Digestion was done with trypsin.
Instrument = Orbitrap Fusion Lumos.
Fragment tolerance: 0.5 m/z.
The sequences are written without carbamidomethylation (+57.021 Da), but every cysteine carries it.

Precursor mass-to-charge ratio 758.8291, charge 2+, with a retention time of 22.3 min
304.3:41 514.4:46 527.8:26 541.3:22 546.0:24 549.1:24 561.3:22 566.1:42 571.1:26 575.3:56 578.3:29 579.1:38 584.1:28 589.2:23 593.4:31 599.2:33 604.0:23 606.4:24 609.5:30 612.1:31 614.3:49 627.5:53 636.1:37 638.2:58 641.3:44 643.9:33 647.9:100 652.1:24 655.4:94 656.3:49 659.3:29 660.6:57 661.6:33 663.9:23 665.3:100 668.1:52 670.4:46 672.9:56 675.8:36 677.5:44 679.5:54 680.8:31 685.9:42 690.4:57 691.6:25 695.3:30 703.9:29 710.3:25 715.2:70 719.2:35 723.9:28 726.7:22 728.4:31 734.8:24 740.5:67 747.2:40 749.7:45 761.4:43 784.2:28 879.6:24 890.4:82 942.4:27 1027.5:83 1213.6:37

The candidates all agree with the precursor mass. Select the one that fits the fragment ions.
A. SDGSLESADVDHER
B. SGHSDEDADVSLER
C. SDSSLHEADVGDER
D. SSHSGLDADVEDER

C, i.e. SDSSLHEADVGDER.

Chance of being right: 0.99
Fragment assignments: 1027.5 [y9], 890.4 [y8], 690.4 [y6], 575.3 [y5], 614.3 [y11 2+], 514.4 [y9 2+], 749.7 [parent-H2O 2+], 761.4 [y7], 304.3 [y2], 1213.6 [b12], 942.4 [b9], 571.1 [y10 2+], 691.6 [y6 isotope]